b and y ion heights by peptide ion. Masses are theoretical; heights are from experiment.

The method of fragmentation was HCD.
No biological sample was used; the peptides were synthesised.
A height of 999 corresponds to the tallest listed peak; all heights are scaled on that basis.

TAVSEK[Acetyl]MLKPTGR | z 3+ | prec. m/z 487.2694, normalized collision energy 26
173.092 / 230 (b2)
272.160 / 30 (b3)
430.241 / 140 (y4)
486.787 / 90 (y8++)
551.308 / 70 (y9++)
558.336 / 40 (y5)
594.824 / 699 (y10++)
644.358 / 999 (y11++)
671.420 / 40 (y6)
679.877 / 140 (y12++)
802.460 / 30 (y7)

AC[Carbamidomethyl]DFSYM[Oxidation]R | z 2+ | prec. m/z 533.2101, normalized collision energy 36
175.119 / 592 (y1)
232.075 / 999 (b2)
322.154 / 185 (y2)
347.102 / 629 (b3)
485.218 / 407 (y3)
572.250 / 925 (y4)
719.318 / 814 (y5)
834.345 / 777 (y6)

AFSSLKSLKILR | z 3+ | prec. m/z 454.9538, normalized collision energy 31
175.119 / 120 (y1)
219.113 / 100 (b2)
288.203 / 40 (y2)
365.253 / 10 (y6++)
401.287 / 80 (y3)
429.300 / 90 (y7++)
485.842 / 90 (y8++)
529.358 / 190 (y9++)
572.874 / 999 (y10++)
642.466 / 40 (y5)
646.408 / 150 (y11++)
729.498 / 220 (y6)
857.593 / 70 (y7)
970.677 / 20 (y8)

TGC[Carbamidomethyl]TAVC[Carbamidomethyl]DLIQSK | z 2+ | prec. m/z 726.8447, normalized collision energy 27
147.113 / 109 (y1)
234.145 / 271 (y2)
319.107 / 195 (b3)
362.203 / 337 (y3)
475.287 / 87 (y4)
491.192 / 87 (b5)
590.260 / 87 (b6)
647.810 / 228 (y11++)
703.398 / 174 (y6)
863.429 / 999 (y7)
962.498 / 836 (y8)
1033.535 / 586 (y9)
1134.582 / 521 (y10)